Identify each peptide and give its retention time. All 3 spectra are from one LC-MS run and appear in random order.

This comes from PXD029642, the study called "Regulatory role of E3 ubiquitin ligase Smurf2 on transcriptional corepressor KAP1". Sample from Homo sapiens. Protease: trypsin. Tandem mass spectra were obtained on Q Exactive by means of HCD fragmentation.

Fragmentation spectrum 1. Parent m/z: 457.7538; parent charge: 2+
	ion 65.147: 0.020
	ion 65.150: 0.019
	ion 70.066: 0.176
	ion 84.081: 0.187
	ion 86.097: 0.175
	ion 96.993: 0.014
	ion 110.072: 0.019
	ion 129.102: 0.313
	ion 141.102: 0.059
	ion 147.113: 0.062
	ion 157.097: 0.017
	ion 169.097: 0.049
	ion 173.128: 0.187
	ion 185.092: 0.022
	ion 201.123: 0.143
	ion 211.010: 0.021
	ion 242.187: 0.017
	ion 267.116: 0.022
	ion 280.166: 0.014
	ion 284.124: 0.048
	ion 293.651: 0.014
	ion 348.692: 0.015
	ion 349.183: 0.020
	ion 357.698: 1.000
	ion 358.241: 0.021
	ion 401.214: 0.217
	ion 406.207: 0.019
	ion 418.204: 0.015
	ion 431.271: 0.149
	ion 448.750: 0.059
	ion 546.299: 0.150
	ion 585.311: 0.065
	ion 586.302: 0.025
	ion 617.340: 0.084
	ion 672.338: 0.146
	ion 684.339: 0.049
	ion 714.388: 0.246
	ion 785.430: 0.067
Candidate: LSPAN[Deamidated]QRK
Confidence: 95%
Other candidates: none close
Annotation: {"y6++": 357.698, "y1-H2O": 129.102, "y6": 714.388, "y7++": 401.214, "Imm-K-NH3": 84.081, "a2": 173.128, "Imm-P": 70.066, "Imm-L/I": 86.097, "y4": 546.299, "y3": 431.271, "b2": 201.123, "y5": 617.340, "y1": 147.113, "prec-H2O++": 448.750, "int PA-CO": 141.102, "int PA": 169.097, "int PAN[Deamidated]": 284.124, "int SP": 185.092, "y6-NH3++": 349.183, "int SP-CO": 157.097, "b3-H2O": 280.166}
RT (min): 10.5

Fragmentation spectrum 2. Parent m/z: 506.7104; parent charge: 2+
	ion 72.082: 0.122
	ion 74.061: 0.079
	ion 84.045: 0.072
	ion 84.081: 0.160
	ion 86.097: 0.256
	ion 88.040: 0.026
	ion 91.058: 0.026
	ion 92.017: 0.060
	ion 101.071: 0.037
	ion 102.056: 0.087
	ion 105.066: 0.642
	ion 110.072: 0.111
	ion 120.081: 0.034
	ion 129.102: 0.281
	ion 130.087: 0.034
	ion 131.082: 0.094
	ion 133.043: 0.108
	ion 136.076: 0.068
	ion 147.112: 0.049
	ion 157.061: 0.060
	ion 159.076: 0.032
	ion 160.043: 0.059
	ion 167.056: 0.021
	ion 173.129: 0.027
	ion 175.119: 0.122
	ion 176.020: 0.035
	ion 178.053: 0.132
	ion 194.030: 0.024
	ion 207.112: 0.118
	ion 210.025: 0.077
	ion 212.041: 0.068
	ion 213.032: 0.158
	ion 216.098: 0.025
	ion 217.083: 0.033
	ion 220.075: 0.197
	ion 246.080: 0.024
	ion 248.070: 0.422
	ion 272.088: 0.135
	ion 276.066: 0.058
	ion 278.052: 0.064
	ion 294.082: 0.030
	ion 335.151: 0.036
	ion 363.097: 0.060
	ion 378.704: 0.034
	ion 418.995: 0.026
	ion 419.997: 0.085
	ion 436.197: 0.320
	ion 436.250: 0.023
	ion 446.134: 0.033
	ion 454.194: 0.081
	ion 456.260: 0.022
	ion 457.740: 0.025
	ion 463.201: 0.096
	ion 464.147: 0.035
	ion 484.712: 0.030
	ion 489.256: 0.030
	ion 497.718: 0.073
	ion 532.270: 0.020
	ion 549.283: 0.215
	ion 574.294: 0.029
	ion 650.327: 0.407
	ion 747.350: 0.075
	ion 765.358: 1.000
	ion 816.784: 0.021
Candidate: SC[Carbamidomethyl]DTLTC[Carbamidomethyl]R
Confidence: 99%
Other candidates: none close
Annotation: {"y6": 765.358, "b2": 248.070, "y5": 650.327, "y3": 436.197, "Imm-L/I": 86.097, "y4": 549.283, "a2": 220.075, "y1": 175.119, "Imm-C(cam)": 133.043, "y7++": 463.201, "y7-H2O++": 454.194, "Imm-T": 74.061, "y6-H2O": 747.350, "b3": 363.097, "int C[Carbamidomethyl]D": 276.066, "y2": 335.151, "b4": 464.147, "b4-H2O": 446.134, "int DT": 217.083, "Imm-D": 88.040}
RT (min): 21.2

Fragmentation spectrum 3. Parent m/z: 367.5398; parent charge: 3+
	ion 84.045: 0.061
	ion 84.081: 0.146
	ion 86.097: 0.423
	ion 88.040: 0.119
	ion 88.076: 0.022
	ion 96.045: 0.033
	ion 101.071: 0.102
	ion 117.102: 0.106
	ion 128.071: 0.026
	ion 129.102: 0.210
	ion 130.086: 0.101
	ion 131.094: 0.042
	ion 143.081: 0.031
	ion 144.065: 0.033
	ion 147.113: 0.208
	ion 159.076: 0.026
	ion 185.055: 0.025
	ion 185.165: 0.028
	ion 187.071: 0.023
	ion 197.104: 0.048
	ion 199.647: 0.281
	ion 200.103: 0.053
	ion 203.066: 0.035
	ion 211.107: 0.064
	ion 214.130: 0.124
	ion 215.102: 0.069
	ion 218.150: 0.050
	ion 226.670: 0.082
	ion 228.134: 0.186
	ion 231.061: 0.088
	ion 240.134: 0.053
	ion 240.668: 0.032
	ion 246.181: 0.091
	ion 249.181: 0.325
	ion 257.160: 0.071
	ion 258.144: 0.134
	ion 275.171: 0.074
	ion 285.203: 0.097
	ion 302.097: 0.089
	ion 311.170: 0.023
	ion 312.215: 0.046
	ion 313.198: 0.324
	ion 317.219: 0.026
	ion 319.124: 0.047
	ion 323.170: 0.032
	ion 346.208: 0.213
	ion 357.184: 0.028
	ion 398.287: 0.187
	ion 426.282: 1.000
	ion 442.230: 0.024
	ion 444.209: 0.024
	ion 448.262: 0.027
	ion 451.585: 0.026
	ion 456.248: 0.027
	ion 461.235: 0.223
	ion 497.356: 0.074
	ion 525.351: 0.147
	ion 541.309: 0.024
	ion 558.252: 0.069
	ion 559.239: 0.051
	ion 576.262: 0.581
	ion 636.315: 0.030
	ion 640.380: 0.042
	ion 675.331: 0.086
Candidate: GRVLVN[Deamidated]DAQK
Confidence: 99%
Other candidates: none close
Annotation: {"b4": 426.282, "y5": 576.262, "Imm-L/I": 86.097, "b3": 313.198, "y4": 461.235, "y3": 346.208, "y1-H2O": 129.102, "y1": 147.113, "a4": 398.287, "b5": 525.351, "Imm-K-NH3": 84.081, "y2-NH3": 258.144, "b2": 214.130, "Imm-D": 88.040, "Imm-Q": 101.071, "y1-NH3": 130.086, "a3": 285.203, "int N[Deamidated]DA": 302.097, "int N[Deamidated]D": 231.061, "y6": 675.331, "y2": 275.171, "a5": 497.356, "y2-H2O": 257.160, "int VN[Deamidated]": 215.102, "y5-H2O": 558.252, "Imm-Q-NH3": 84.045, "int AQ": 200.103, "y5-NH3": 559.239, "b2-NH3": 197.104, "b6": 640.380, "int N[Deamidated]D-CO": 203.066, "int DA-CO": 159.076, "y4-NH3": 444.209, "int DA": 187.071}
RT (min): 21.5